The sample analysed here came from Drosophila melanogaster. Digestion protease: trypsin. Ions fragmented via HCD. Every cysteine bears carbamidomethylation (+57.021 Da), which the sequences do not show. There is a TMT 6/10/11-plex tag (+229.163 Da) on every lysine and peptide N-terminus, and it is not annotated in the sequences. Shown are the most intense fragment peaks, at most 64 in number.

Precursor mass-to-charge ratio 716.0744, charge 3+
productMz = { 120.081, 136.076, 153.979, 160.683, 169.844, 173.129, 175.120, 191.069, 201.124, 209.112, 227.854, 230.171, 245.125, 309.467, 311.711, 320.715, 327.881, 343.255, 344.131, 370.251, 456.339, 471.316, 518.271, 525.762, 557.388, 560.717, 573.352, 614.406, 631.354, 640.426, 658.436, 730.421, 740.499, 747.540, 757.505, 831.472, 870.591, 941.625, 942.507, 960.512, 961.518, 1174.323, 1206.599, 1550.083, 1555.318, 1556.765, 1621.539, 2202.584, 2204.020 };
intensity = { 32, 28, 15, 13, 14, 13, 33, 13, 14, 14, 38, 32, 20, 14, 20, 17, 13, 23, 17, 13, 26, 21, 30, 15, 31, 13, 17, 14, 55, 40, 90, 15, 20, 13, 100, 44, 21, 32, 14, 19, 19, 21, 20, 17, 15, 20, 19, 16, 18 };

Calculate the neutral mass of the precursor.
First m/z − 1.00728, then × 3: 2145.201 Da.

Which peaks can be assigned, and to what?
y1 +R 175.120 | y4 +QQS 518.271 | y5 +L 631.354 | y6 +V 730.421 | y7 +T 831.472 | y8 +E 960.512 | b1 +L 343.255 | b2 +L 456.339 | b3 +T 557.388 | b4 +T 658.436 | b5 +V 757.505 | b6 +I 870.591 | b7 +A 941.625 | y2-NH3 245.125 | y8-H2O 942.507 | b4-H2O 640.426 | internal TV-CO 173.129 | internal TV 201.124 | cleaved tag 230.171 | y8 iso1 961.518

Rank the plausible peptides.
{"LLTTVIANMETVLQQSR": "secure"}

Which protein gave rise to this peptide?
GH22016p (Dmel\CG10949, Q9VIM6), residues 368 to 384.

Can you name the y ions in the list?
y1, y4, y5, y6, y7 and y8.

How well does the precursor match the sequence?
m/z calculated: 716.0750. Resulting error: -0.8 ppm.